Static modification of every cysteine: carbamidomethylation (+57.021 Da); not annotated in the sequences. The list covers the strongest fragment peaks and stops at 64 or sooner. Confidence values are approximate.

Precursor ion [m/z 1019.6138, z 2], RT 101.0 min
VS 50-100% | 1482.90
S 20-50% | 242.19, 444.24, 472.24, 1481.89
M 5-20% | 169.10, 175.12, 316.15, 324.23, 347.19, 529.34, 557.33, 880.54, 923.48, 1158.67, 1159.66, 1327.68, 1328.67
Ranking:
1) LKSDIPLIGSGLTLALVEAK (90%)
Mods: none
Bond coverage: 5 of 19
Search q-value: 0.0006
Residues whose order the peaks leave open: L1-K2, S3-D4, P6-I8, G9-V17, E18-K20
Fragment ions:
m/z 347.19: y3
m/z 1158.67: y12
m/z 1481.89: y15
m/z 242.19: b2
m/z 444.24: b4
m/z 557.33: b5
m/z 880.54: b8
m/z 529.34: a5
m/z 316.15: SDI internal
m/z 324.23: IPL internal

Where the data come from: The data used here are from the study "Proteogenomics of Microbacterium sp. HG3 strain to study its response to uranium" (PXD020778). The biological source of the sample is Microbacterium sp. The proteins had been digested by trypsin. Measurements were performed with Q Exactive HF as the instrument.